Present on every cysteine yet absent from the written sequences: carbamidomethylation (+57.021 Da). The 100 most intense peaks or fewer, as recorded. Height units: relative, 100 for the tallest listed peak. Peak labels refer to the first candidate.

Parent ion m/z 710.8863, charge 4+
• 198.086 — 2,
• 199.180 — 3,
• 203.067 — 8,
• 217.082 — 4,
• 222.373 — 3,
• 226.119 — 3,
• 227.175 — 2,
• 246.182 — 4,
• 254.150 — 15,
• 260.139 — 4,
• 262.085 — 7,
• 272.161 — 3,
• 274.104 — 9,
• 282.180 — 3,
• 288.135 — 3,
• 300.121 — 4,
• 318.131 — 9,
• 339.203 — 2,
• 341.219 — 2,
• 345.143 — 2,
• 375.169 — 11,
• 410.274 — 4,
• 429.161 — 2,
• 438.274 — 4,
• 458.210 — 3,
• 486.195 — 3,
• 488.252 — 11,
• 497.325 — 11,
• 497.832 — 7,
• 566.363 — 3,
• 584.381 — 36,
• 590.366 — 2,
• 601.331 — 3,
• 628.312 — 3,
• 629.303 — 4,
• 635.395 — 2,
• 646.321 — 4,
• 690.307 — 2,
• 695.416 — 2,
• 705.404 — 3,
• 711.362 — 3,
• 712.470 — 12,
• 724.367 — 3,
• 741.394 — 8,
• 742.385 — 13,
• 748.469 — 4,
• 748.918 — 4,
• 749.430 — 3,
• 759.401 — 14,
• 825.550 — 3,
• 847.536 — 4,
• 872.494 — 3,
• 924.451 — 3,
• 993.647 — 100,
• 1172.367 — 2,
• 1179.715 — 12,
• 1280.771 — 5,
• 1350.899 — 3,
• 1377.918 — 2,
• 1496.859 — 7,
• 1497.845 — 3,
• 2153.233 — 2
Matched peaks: 246.182 -> y2 +VK, 584.381 -> y5 +PQL, 825.550 -> y7 +IK, 993.647 -> y9 +PA, 497.325 -> y9^2+, 1179.715 -> y10 +W, 590.366 -> y10^2+, 1280.771 -> y11 +T, 705.404 -> y12^2+ +E, 1496.859 -> y13 +S, 748.918 -> y13^2+, 272.161 -> b3 +GTI, 646.321 -> b6 +IM[Oxidation]N, 759.401 -> b7 +L, 872.494 -> b8 +L, 254.150 -> b3-H2O, 628.312 -> b6-H2O, 629.303 -> b6-NH3, 741.394 -> b7-H2O, 742.385 -> b7-NH3, 199.180 -> II-CO internal, 203.067 -> SD internal, 217.082 -> SE internal, 226.119 -> PQ internal, 227.175 -> II internal, 260.139 -> TW-CO internal, 262.085 -> M[Oxidation]N internal, 274.104 -> SDA internal, 282.180 -> PAI internal, 288.135 -> TW internal, 300.121 -> SET-H2O internal, 318.131 -> SET internal, 339.203 -> PQL internal, 341.219 -> NLL internal, 375.169 -> IM[Oxidation]N internal, 410.274 -> PAIK internal, 438.274 -> PQLV internal, 488.252 -> IIM[Oxidation]N internal
Peptide candidates:
  GTIIM[Oxidation]NLLSDAAQSETWPAIKPQLVK - 90%
Elemental formula: C127H210N32O39S
Monoisotopic mass: 2839.5154 Da
Bonds covered: 12 of 25
Source protein: Ketol-acid reductoisomerase, mitochondrial (BJF96_g7234, A0A2J8BXJ1)
Organism: Verticillium dahliae

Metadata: The biological source of the sample is Verticillium dahliae JR2. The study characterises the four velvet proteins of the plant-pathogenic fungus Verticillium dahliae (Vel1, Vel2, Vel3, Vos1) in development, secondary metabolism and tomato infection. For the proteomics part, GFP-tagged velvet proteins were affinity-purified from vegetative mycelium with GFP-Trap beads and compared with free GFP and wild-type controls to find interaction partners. Sample details: strain: JR2; material: mycelium; medium: potato dextrose medium; time: 72 h growth; extract: GFP-Trap affinity pull-down. The digesting enzyme was trypsin. Instrument of acquisition: Q Exactive HF. These are deconvoluted peaks, so an ion of higher charge, the precursor included, can appear at its 1+ m/z.